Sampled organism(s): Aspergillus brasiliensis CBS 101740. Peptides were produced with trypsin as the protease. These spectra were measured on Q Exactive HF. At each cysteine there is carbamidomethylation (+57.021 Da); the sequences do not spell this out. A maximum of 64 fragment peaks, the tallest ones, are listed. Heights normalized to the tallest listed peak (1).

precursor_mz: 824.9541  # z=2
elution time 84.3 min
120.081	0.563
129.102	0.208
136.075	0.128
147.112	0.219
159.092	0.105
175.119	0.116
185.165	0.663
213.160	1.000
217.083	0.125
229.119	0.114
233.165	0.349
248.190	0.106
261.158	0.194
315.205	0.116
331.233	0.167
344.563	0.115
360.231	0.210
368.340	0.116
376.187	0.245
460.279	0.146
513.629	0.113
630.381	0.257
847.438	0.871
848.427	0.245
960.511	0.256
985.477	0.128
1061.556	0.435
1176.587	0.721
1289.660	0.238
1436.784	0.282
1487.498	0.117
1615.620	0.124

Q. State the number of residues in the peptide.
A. Number of residues: 15.

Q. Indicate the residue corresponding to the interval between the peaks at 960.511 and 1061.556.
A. Gap 101.045: threonine (T), residue mass 101.048.

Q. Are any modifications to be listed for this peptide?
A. No, there is none to report.

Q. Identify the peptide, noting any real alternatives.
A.
#1 LVFLDTLGCGLEALK (99%)

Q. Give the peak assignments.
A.
147.11 → y1
331.23 → y3
460.28 → y4
630.38 → y6
847.44 → y8
960.51 → y9
1061.56 → y10
1176.59 → y11
1289.66 → y12
213.16 → b2
360.23 → b3
129.10 → y1-H2O
185.17 → a2
217.08 → int DT
229.12 → int LD
233.17 → int FL-CO
261.16 → int FL
376.19 → int FLD
120.08 → imm(F)

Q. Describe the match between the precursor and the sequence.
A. Expected m/z 824.9526; deviation +1.9 ppm.

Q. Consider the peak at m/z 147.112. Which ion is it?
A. The ion y1 accounts for m/z 147.112: the last residue (K), charge 1+.